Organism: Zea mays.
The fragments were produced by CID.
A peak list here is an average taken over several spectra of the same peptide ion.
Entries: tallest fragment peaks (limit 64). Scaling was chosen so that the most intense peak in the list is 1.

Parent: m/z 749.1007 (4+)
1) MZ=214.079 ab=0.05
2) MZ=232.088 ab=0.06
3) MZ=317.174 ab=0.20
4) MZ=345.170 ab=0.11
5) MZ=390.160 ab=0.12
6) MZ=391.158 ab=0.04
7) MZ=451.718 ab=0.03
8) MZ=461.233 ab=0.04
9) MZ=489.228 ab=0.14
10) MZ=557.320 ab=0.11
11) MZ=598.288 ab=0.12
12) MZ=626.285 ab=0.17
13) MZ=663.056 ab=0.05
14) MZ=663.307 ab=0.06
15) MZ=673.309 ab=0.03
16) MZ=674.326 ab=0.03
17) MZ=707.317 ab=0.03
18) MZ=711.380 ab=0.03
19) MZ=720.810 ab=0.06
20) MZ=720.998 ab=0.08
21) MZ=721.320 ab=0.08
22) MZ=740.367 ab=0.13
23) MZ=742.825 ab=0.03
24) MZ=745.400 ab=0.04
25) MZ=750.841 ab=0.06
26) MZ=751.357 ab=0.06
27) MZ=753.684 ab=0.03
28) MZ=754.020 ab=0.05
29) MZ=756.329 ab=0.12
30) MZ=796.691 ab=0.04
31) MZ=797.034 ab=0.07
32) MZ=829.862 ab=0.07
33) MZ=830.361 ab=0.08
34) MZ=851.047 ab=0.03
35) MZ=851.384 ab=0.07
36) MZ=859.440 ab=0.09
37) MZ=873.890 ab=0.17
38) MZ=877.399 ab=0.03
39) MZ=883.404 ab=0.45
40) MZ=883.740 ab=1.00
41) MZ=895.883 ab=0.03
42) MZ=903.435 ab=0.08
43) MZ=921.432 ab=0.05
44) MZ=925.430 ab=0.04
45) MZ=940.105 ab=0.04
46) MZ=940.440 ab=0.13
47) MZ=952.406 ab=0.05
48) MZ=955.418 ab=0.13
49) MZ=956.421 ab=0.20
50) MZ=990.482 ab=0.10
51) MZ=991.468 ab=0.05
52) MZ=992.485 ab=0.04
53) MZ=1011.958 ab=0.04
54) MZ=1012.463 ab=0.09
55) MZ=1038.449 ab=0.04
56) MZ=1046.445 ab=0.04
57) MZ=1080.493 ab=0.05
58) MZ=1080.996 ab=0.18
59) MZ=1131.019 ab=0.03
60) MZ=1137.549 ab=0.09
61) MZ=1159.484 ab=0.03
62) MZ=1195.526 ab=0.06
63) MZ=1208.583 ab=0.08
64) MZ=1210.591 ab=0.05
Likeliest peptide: SSGIPYEVHIYPGC(cam)SHAFMN(deam)TSPEALK [fairly confident, 90%]
Mods: carbamidomethylation on C14 and deamidation on N20
Chemical formula: C133H197N33O42S2
Cleavages seen: 11 of 26
Order taken from the database: I10-F18, M19-N20, T21-S22, P23-K27
Marked peaks:
1) MZ=214.079 ab=0.05 annotation=b3-H2O
2) MZ=232.088 ab=0.06 annotation=b3
3) MZ=317.174 ab=0.20 annotation=n/a
4) MZ=345.170 ab=0.11 annotation=b4
5) MZ=390.160 ab=0.12 annotation=int(PYE)
6) MZ=391.158 ab=0.04 annotation=int(PYE) iso1
7) MZ=451.718 ab=0.03 annotation=n/a
8) MZ=461.233 ab=0.04 annotation=n/a
9) MZ=489.228 ab=0.14 annotation=int(PYEV)
10) MZ=557.320 ab=0.11 annotation=y5
11) MZ=598.288 ab=0.12 annotation=n/a
12) MZ=626.285 ab=0.17 annotation=int(PYEVH)
13) MZ=663.056 ab=0.05 annotation=n/a
14) MZ=663.307 ab=0.06 annotation=n/a
15) MZ=673.309 ab=0.03 annotation=n/a
16) MZ=674.326 ab=0.03 annotation=n/a
17) MZ=707.317 ab=0.03 annotation=n/a
18) MZ=711.380 ab=0.03 annotation=n/a
19) MZ=720.810 ab=0.06 annotation=n/a
20) MZ=720.998 ab=0.08 annotation=y19+++
21) MZ=721.320 ab=0.08 annotation=n/a
22) MZ=740.367 ab=0.13 annotation=n/a
23) MZ=742.825 ab=0.03 annotation=n/a
24) MZ=745.400 ab=0.04 annotation=y7
25) MZ=750.841 ab=0.06 annotation=n/a
26) MZ=751.357 ab=0.06 annotation=n/a
27) MZ=753.684 ab=0.03 annotation=n/a
28) MZ=754.020 ab=0.05 annotation=y20+++
29) MZ=756.329 ab=0.12 annotation=n/a
30) MZ=796.691 ab=0.04 annotation=n/a
31) MZ=797.034 ab=0.07 annotation=y21+++
32) MZ=829.862 ab=0.07 annotation=n/a
33) MZ=830.361 ab=0.08 annotation=n/a
34) MZ=851.047 ab=0.03 annotation=n/a
35) MZ=851.384 ab=0.07 annotation=y22+++
36) MZ=859.440 ab=0.09 annotation=n/a
37) MZ=873.890 ab=0.17 annotation=n/a
38) MZ=877.399 ab=0.03 annotation=n/a
39) MZ=883.404 ab=0.45 annotation=n/a
40) MZ=883.740 ab=1.00 annotation=y23+++
41) MZ=895.883 ab=0.03 annotation=n/a
42) MZ=903.435 ab=0.08 annotation=n/a
43) MZ=921.432 ab=0.05 annotation=y24+++
44) MZ=925.430 ab=0.04 annotation=n/a
45) MZ=940.105 ab=0.04 annotation=n/a
46) MZ=940.440 ab=0.13 annotation=y25+++
47) MZ=952.406 ab=0.05 annotation=n/a
48) MZ=955.418 ab=0.13 annotation=n/a
49) MZ=956.421 ab=0.20 annotation=n/a
50) MZ=990.482 ab=0.10 annotation=n/a
51) MZ=991.468 ab=0.05 annotation=y9
52) MZ=992.485 ab=0.04 annotation=y9 iso1
53) MZ=1011.958 ab=0.04 annotation=n/a
54) MZ=1012.463 ab=0.09 annotation=y18++
55) MZ=1038.449 ab=0.04 annotation=n/a
56) MZ=1046.445 ab=0.04 annotation=n/a
57) MZ=1080.493 ab=0.05 annotation=n/a
58) MZ=1080.996 ab=0.18 annotation=y19++
59) MZ=1131.019 ab=0.03 annotation=n/a
60) MZ=1137.549 ab=0.09 annotation=n/a
61) MZ=1159.484 ab=0.03 annotation=n/a
62) MZ=1195.526 ab=0.06 annotation=n/a
63) MZ=1208.583 ab=0.08 annotation=n/a
64) MZ=1210.591 ab=0.05 annotation=n/a